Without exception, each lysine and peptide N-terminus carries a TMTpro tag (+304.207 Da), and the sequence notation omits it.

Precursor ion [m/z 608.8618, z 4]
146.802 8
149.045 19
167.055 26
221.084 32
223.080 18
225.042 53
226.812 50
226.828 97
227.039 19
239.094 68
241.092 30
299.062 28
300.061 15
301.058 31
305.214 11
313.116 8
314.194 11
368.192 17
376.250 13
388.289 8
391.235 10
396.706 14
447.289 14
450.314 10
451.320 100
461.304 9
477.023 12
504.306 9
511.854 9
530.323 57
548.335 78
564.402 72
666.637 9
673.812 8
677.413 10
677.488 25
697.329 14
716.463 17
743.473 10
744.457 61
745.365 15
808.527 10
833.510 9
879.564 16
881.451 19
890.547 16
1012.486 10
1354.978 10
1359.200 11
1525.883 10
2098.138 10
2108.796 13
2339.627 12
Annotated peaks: 451.320 y1; 564.402 y2; 677.488 y3; 808.527 y4; 879.564 y5; 376.250 b1; 447.289 b2; 548.335 b3; 744.457 b5; 530.323 b3-18; 716.463 a5; 368.192 internal PGGVG; 305.214 cleaved tag
Proposed peptide: AATPVPGGVGPMTIAMLLK
Confidence: 99%
Alternatives: none
Chemical formula: C98[13C]14H192N22[15N]4O28S2
Monoisotopic mass: 2431.4192 Da
Precursor mass error: -0.5 ppm
Matched intensity: 39%
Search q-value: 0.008
Protein: Bifunctional protein FolD (folD, Q6MI74)
Protein positions: 255-273
Organism: Bdellovibrio bacteriovorus
Observed mass: 2431.418 Da
Residues whose order the peaks leave open: P4-V5, P6-I14

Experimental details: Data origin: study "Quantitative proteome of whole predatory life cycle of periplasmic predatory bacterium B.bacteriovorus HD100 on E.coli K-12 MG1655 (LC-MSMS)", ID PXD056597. Sampled organism(s): Bdellovibrio bacteriovorus HD100. Sample conditions: strain: HD100 and K-12 MG1655; material: cell pellet; genotype: wild type; medium: Ca/HEPES buffer. The peptides come from proteins digested with trypsin. Mass spectrometer used: Orbitrap Fusion Lumos.